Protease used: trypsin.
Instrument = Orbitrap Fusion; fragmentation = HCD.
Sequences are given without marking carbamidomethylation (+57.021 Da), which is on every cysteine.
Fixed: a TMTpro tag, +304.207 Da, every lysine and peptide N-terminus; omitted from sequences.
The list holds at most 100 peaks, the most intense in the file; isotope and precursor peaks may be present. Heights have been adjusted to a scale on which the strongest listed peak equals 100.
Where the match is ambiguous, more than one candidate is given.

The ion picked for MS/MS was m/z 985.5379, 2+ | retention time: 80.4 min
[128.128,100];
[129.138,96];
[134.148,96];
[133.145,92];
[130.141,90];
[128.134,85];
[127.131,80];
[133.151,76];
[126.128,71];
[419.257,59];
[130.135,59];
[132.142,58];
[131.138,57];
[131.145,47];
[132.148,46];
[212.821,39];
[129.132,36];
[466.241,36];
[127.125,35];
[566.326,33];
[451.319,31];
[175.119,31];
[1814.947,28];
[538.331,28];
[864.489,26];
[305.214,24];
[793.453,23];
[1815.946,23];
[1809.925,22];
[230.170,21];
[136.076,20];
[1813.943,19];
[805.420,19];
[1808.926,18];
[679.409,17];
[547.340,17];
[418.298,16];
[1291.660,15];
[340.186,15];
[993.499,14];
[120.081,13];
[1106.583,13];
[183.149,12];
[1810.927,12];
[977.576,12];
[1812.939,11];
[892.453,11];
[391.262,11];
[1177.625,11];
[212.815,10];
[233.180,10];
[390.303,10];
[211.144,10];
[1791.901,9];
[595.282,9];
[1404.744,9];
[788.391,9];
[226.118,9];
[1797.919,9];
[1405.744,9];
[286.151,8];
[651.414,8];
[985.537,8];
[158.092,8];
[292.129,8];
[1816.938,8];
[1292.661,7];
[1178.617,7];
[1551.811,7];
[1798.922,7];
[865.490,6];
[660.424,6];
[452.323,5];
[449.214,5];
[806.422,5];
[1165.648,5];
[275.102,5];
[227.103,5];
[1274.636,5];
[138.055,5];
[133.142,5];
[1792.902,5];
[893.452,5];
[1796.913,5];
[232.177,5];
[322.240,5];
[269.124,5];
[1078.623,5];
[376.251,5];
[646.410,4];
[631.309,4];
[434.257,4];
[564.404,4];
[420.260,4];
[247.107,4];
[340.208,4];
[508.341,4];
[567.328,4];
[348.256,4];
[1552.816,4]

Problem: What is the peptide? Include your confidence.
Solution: NFLNALTSPIEYQR - 0.99

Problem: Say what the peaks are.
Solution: {"120.081": "imm F", "126.128": "tag reporter", "127.125": "tag reporter", "127.131": "tag reporter", "128.128": "tag reporter", "128.134": "tag reporter", "129.132": "tag reporter", "129.138": "tag reporter", "130.135": "tag reporter", "130.141": "tag reporter", "131.138": "tag reporter", "131.145": "tag reporter", "132.142": "tag reporter", "132.148": "tag reporter", "133.142": "tag reporter", "133.145": "tag reporter", "133.151": "tag reporter", "134.148": "tag reporter", "136.076": "imm Y", "158.092": "y1-NH3+", "175.119": "y1+", "183.149": "int. PI-CO", "211.144": "int. PI", "286.151": "y2-NH3+", "292.129": "int. YQ", "305.214": "intact tag", "340.186": "int. PIE", "391.262": "a1+", "419.257": "b1+", "420.260": "b1+ isotope", "449.214": "y3-NH3+", "466.241": "y3+", "538.331": "a2+", "566.326": "b2+", "567.328": "b2+ isotope", "595.282": "y4+", "631.309": "int. PIEYQ", "651.414": "a3+", "679.409": "b3+", "788.391": "y6-NH3+", "793.453": "b4+", "805.420": "y6+", "806.422": "y6+ isotope", "864.489": "b5+", "865.490": "b5+ isotope", "892.453": "y7+", "893.452": "y7+ isotope", "977.576": "b6+", "985.537": "precursor++", "993.499": "y8+", "1078.623": "b7+", "1106.583": "y9+", "1165.648": "b8+", "1177.625": "y10+", "1274.636": "y11-NH3+", "1291.660": "y11+", "1292.661": "y11+ isotope", "1404.744": "y12+", "1405.744": "y12+ isotope", "1551.811": "y13+", "1552.816": "y13+ isotope"}

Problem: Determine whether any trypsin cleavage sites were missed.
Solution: None present.